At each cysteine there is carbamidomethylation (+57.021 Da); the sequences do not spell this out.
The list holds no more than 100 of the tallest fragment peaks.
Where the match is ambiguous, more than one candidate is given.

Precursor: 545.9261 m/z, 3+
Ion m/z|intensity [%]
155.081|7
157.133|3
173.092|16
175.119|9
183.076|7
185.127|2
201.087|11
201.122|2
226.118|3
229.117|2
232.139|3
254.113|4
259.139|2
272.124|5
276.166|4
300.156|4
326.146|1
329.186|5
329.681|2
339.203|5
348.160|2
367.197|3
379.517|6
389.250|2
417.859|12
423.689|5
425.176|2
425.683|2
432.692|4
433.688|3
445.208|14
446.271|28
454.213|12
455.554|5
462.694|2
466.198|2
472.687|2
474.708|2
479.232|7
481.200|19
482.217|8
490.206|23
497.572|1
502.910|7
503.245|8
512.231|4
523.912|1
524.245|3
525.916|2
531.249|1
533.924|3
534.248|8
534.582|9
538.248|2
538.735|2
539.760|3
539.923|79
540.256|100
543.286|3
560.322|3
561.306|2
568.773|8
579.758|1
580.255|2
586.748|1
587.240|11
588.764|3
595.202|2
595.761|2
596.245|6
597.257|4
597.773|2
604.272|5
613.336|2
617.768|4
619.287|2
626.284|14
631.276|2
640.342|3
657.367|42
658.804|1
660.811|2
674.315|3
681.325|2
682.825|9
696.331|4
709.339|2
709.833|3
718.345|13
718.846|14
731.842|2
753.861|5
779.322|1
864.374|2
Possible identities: none found
Measured neutral mass: 1634.756 Da

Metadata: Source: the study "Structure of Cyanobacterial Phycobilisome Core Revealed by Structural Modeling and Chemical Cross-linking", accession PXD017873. Organism: Synechocystis sp. PCC 6803 substr. GT-S. The study aims to model the structure of the cyanobacterial phycobilisome core and its coupling to the photosystems. Isolated phycobilisome core preparations were cross-linked with an isotope-coded cross-linker, and the cross-links were identified by mass spectrometry. The cross-link restraints were combined with homology modeling. The proteins had been digested by trypsin. The instrument was Q Exactive HF.